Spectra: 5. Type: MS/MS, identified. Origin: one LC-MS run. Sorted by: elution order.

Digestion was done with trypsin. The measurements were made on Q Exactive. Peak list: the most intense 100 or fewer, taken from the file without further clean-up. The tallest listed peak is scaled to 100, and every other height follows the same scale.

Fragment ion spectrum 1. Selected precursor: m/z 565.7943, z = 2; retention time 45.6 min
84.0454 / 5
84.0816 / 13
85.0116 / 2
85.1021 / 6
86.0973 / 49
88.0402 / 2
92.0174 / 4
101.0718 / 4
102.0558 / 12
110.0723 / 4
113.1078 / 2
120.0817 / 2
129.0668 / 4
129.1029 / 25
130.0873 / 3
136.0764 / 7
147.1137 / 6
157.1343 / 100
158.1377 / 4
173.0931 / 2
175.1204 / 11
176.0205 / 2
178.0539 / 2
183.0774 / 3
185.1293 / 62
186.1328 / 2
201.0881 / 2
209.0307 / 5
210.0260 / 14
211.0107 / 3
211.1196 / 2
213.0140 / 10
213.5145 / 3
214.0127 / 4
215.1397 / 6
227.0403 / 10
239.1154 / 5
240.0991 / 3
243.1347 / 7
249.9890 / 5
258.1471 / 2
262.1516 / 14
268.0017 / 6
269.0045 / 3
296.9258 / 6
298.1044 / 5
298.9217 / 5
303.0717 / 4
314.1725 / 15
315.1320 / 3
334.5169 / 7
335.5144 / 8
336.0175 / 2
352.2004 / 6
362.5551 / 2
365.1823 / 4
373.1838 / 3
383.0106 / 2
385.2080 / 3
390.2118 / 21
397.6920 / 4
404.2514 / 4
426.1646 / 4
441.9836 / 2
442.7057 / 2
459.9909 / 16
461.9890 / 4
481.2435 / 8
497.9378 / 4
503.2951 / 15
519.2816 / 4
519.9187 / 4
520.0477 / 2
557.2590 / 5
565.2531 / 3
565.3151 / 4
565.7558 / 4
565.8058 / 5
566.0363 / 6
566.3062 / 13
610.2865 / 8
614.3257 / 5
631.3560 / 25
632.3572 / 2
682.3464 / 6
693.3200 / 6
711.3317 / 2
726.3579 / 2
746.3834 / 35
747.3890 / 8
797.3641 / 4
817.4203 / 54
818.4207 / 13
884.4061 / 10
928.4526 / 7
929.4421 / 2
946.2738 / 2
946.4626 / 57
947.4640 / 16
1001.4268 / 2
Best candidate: ALEADQIQSR, probability 99%
Modified residues: none
Monoisotopic mass: 1129.5728 Da
Observed mass: 1129.574 Da
Fragment annotation:
imm E-H2O 84.05
imm L/I 86.10
imm D 88.04
imm Q 101.07
imm E 102.06
a2 157.13
a2 13C 158.14
int. EA-CO 173.09
y1 175.12
int. EA-H2O 183.08
b2 185.13
b2 13C 186.13
int. EA 201.09
int. LE-CO 215.14
int. LE 243.13
y2 262.15
b3 314.17
int. ADQ 315.13
y6-NH3²⁺ 365.18
y3-NH3 373.18
b4 385.21
y3 390.21
y4 503.30
b6-H2O 610.29
y5-NH3 614.33
y5 631.36
y5 13C 632.36
y6 746.38
y6 13C 747.39
y7 817.42
y7 13C 818.42
y8-H2O 928.45
y8-NH3 929.44
y8 946.46
y8 13C 947.46

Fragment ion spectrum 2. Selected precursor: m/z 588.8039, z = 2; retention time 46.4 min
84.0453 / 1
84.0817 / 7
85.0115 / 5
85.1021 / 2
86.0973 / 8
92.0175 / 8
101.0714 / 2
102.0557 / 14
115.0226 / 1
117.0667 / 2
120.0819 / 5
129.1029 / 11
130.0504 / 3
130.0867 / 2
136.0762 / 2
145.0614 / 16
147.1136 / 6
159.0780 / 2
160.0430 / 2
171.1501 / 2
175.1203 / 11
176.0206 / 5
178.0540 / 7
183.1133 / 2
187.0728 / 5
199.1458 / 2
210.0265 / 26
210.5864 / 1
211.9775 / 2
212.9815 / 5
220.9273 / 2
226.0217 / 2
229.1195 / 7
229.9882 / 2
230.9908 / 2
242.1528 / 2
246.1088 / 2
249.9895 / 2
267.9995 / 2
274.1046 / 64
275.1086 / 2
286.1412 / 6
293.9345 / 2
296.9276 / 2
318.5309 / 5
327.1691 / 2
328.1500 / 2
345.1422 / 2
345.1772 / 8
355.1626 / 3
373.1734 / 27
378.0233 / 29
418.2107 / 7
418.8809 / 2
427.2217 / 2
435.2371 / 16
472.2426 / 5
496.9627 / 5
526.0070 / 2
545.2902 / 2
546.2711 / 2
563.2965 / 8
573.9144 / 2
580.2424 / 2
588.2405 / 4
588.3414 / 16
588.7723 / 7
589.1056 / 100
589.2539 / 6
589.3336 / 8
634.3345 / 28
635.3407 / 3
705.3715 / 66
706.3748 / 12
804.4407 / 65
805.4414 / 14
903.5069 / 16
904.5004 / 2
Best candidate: SGEVVAAQPYR, probability 99%
Modified residues: none
Monoisotopic mass: 1175.5935 Da
Observed mass: 1175.593 Da
Fragment annotation:
imm E-H2O 84.05
imm Q 101.07
imm E 102.06
a2 117.07
imm Y 136.08
b2 145.06
int. GE-CO 159.08
int. VV-CO 171.15
y1 175.12
int. GE 187.07
int. VV 199.15
int. EV 229.12
int. VAA 242.15
a3 246.11
b3 274.10
b3 13C 275.11
int. GEV 286.14
a4 345.18
b4-H2O 355.16
b4 373.17
y3-NH3 418.21
y3 435.24
b5 472.24
y10²⁺ 545.29
y4-NH3 546.27
y4 563.30
y5 634.33
y5 13C 635.34
y6 705.37
y6 13C 706.37
y7 804.44
y7 13C 805.44
y8 903.51

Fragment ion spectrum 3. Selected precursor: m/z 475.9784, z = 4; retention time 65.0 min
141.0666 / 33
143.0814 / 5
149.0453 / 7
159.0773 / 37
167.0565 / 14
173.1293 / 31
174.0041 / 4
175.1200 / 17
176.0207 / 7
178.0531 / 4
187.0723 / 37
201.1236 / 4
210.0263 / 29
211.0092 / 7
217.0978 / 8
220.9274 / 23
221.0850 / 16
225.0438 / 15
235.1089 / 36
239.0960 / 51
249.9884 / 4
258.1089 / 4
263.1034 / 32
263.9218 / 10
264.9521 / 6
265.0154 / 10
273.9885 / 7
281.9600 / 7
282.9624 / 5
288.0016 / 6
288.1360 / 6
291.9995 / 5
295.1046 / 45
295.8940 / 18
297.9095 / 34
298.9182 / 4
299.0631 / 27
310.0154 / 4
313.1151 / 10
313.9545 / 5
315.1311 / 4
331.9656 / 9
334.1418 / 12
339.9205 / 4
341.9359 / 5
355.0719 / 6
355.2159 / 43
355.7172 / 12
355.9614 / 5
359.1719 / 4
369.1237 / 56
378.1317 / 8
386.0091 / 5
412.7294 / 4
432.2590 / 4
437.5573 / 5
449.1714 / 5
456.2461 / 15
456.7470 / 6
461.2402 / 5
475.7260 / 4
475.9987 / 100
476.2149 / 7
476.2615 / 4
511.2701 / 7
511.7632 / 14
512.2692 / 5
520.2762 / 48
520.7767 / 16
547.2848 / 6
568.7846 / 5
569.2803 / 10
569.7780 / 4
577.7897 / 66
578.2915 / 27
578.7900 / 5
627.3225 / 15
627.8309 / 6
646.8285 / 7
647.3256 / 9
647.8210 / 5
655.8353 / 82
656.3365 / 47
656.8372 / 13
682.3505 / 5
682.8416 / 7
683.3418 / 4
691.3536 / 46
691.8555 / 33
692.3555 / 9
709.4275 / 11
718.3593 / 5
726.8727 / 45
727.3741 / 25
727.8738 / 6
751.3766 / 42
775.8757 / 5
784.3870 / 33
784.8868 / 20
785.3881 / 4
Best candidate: ADFDAAGVDQSDHQIRR, probability 99%
Modified residues: none
Monoisotopic mass: 1899.8824 Da
Observed mass: 1899.884 Da
Fragment annotation:
int. AA 143.08
a2 159.08
y1 175.12
b2 187.07
int. DF-CO 235.11
int. DAA 258.11
int. DF 263.10
int. DAAG 315.13
b3 334.14
y5²⁺ 355.22
y5²⁺ 13C 355.72
int. DFD 378.13
y6²⁺ 412.73
y11³⁺ 437.56
b4 449.17
y7²⁺ 456.25
y7²⁺ 13C 456.75
y12³⁺ 461.24
y8-H2O²⁺ 511.27
y8-NH3²⁺ 511.76
y8-NH3²⁺ 13C 512.27
y8²⁺ 520.28
y8²⁺ 13C 520.78
y9-H2O²⁺ 568.78
y9-NH3²⁺ 569.28
y9-NH3²⁺ 13C 569.78
y9²⁺ 577.79
y9²⁺ 13C 578.29
y9²⁺ 13C2 578.79
y10²⁺ 627.32
y11-H2O²⁺ 646.83
y11-NH3²⁺ 647.33
y11²⁺ 655.84
y11²⁺ 13C 656.34
y11²⁺ 13C2 656.84
y12-H2O²⁺ 682.35
y12-NH3²⁺ 682.84
y12-NH3²⁺ 13C 683.34
y12²⁺ 691.35
y12²⁺ 13C 691.86
y12²⁺ 13C2 692.36
y5 709.43
y13-NH3²⁺ 718.36
y13²⁺ 726.87
y13²⁺ 13C 727.37
y13²⁺ 13C2 727.87
y14-NH3²⁺ 775.88
y14²⁺ 784.39
y14²⁺ 13C 784.89
y14²⁺ 13C2 785.39

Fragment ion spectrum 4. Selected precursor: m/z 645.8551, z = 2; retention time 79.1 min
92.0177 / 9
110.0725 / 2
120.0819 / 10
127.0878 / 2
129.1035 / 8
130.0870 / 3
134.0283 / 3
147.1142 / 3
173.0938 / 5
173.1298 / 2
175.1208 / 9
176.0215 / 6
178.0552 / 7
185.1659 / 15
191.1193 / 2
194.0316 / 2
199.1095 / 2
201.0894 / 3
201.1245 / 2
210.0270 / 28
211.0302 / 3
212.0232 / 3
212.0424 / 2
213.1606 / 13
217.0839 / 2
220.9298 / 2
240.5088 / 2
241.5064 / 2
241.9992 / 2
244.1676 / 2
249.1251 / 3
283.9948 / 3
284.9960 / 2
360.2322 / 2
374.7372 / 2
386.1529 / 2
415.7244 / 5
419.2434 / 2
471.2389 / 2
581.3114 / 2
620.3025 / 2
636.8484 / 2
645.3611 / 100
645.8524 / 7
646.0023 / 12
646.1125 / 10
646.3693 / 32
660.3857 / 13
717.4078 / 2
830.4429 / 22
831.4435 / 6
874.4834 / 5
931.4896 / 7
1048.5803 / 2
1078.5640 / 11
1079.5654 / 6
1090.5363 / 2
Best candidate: VIFTPIASDATR, probability 90%
Modified residues: none
Monoisotopic mass: 1289.6980 Da
Observed mass: 1289.696 Da
Fragment annotation:
imm F 120.08
int. AT 173.09
y1 175.12
a2 185.17
int. TP 199.11
b2 213.16
int. FT 249.13
b3 360.23
y8²⁺ 415.72
y6 620.30
prec-H2O²⁺ 636.85
y8 830.44
y8 13C 831.44
y9 931.49
y10 1078.56
y10 13C 1079.57

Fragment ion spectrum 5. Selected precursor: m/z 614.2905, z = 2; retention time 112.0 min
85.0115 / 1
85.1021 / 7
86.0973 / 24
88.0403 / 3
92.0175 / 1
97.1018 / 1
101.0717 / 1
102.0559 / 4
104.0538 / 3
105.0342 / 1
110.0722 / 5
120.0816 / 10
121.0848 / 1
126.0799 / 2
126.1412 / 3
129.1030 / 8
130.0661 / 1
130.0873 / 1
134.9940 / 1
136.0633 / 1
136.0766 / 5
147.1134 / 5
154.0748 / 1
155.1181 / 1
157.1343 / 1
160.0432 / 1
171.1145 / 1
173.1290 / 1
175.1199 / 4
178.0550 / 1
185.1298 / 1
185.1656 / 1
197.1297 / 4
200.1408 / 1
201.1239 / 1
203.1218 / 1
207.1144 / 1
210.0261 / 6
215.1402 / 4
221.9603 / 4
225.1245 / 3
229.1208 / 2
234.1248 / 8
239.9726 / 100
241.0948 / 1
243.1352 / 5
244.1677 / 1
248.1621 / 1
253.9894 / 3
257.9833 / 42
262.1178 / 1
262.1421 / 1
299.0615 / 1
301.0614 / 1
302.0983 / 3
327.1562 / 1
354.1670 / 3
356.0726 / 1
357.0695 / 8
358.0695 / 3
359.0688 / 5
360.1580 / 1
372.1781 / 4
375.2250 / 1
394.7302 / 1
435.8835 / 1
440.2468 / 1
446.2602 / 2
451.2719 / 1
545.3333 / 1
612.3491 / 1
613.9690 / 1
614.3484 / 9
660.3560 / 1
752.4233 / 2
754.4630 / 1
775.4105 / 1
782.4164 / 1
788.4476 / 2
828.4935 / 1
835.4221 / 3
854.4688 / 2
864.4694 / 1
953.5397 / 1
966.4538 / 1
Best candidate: NFMTLDMLDK, probability 90%
Modified residues: none
Monoisotopic mass: 1226.5675 Da
Observed mass: 1226.566 Da
Fragment annotation:
imm L/I 86.10
imm D 88.04
imm M 104.05
imm F 120.08
imm F 13C 121.08
y1-H2O 129.10
y1-NH3 130.09
y1 147.11
a2 234.12
b2 262.12
y2 262.14
y3 375.23
y7 835.42
b8 966.45